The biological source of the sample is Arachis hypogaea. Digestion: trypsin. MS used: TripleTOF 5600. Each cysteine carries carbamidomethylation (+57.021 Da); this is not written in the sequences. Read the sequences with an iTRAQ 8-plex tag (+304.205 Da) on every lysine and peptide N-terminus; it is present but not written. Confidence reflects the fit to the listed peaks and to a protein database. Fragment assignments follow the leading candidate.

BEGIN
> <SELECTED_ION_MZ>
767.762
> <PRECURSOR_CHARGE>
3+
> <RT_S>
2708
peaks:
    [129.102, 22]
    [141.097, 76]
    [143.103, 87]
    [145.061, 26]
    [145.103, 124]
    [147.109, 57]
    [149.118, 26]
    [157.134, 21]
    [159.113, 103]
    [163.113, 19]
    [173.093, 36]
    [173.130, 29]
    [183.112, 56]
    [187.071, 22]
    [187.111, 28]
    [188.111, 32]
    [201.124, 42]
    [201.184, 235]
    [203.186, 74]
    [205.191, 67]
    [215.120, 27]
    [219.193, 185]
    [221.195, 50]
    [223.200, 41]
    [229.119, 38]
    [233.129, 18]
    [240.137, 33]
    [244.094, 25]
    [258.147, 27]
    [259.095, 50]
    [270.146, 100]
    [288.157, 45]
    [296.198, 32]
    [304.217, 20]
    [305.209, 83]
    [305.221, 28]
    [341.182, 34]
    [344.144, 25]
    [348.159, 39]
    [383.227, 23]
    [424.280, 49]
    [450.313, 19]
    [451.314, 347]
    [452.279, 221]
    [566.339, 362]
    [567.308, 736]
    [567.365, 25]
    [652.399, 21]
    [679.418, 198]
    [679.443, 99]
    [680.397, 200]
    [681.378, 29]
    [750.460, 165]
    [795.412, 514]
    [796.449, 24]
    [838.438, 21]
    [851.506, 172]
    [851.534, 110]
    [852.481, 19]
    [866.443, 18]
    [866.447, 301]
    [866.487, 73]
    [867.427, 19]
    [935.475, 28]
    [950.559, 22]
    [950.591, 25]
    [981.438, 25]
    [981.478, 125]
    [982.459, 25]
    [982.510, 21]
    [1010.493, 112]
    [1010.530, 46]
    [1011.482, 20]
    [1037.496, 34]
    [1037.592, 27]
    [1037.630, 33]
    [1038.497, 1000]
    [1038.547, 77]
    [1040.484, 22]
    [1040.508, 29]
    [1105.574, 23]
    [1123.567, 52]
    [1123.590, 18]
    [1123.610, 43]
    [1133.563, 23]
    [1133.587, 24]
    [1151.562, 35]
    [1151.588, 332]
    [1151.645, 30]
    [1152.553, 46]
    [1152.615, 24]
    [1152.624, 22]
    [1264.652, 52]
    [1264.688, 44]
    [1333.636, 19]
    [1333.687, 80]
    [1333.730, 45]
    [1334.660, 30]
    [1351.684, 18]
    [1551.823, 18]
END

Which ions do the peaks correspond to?
451.314 y1 +K
566.339 y2 +D
679.418 y3 +I
750.460 y4 +A
851.506 y5 +T
950.591 y6 +V
1037.630 y7 +S
452.279 b1 +F
567.308 b2 +D
680.397 b3 +I
795.412 b4 +D
866.447 b5 +A
981.478 b6 +N[+0.9840]
1038.497 b7 +G
1151.588 b8 +I
1264.688 b9 +L
1351.684 b10 +S
1551.823 b12 +VT
1133.587 b8-H2O
1333.687 b10-H2O
1334.660 b10-NH3
424.280 a1
652.399 a3
1123.590 a8
173.093 int. TA
187.071 int. DA
344.144 int. DID
305.209 tag ion

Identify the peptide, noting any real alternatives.
1) FDIDAN[+0.9840]GILSVTAIDK | almost certain

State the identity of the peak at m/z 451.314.
The m/z 451.314 peak is y1, meaning the last residue (K), charge 1+.

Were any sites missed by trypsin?
No missed sites.

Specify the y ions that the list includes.
y1, y2, y3, y4, y5, y6 and y7.

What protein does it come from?
Uncharacterized protein (Ahy_B04g069270, A0A444ZC42), residues 538 to 553 (not unique: other genes encoding it, 1).